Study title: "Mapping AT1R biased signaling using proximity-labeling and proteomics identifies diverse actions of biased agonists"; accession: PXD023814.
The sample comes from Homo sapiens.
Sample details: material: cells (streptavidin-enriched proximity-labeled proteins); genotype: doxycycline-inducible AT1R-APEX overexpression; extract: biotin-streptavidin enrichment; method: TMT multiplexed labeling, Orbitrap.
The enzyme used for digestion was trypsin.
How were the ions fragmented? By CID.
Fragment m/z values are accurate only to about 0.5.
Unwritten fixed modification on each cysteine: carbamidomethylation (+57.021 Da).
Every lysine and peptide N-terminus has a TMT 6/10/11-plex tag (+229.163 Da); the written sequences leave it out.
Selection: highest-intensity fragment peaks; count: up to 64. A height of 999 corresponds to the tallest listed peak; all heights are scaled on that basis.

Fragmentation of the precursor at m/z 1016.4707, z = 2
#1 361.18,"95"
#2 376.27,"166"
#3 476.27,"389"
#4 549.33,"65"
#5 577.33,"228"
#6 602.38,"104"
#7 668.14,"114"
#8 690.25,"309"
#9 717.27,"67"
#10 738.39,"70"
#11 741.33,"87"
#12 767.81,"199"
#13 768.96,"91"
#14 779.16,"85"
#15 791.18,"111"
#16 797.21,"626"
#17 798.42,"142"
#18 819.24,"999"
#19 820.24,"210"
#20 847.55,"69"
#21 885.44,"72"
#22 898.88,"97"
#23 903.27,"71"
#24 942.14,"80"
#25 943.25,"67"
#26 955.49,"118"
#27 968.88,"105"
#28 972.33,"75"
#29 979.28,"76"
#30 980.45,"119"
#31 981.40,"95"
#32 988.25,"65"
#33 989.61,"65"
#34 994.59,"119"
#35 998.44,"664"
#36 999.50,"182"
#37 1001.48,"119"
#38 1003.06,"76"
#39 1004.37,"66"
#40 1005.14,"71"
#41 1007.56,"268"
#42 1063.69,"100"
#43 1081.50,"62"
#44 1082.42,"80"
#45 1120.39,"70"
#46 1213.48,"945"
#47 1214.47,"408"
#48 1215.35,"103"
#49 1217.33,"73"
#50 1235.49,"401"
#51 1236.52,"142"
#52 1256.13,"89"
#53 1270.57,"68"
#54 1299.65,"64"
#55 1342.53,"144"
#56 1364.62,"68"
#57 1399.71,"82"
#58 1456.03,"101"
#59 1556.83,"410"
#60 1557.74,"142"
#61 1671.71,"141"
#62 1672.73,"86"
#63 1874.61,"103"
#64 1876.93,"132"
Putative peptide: MDTLEPFGDEFSGMAR, confident, 99%
Mods: only the fixed ones
Molecular formula: C85[13C]4H135N20[15N]O29S2
Protein: Semaphorin-6A (SEMA6A, Q9H2E6)
Taxon: Homo sapiens
Peak identities:
ion	m/z
b5	819.24
y11	1213.48
y7	797.21
y14	1556.83
y11 13C	1214.47
b9	1235.49
b2	476.27
b4	690.25
precursor-H2O++	1007.56
b3	577.33
b5 13C	820.24
y12	1342.53
y14 13C	1557.74
b9 13C	1236.52
y15	1671.71
y6	668.14
a5	791.18
b7	1063.69
b1	361.18
y15 13C	1672.73
y14++ or y7-H2O	779.16
b9-H2O	1217.33
b8	1120.39
b10	1364.62
a3	549.33